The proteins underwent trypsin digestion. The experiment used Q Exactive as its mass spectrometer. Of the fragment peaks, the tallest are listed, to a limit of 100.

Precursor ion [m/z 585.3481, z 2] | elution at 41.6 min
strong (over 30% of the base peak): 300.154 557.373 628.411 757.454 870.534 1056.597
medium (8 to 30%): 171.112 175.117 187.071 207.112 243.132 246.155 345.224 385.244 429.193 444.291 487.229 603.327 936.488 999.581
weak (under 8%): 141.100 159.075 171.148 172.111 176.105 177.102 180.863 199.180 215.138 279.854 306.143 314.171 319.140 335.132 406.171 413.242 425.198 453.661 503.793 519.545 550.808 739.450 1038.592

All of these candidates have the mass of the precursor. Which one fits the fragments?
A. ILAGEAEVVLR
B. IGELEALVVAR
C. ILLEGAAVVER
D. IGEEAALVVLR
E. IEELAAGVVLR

Choice B (IGELEALVVAR). Matched b and y fragment ions: 2 for A, 13 for B, 2 for C, 7 for D and 3 for E.

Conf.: near certain, 99%
What each peak is: 159.08 = GE-CO internal, 171.11 = b2, 175.12 = y1, 187.07 = GE internal, 215.14 = EL-CO internal, 243.13 = EL internal, 246.16 = y2, 300.15 = b3, 314.17 = LEA internal, 345.22 = y3, 385.24 = a4, 413.24 = b4, 429.19 = GELE internal, 444.29 = y4, 557.37 = y5, 628.41 = y6, 739.45 = y7-H2O, 757.45 = y7, 870.53 = y8, 999.58 = y9, 1038.59 = y10-H2O, 1056.60 = y10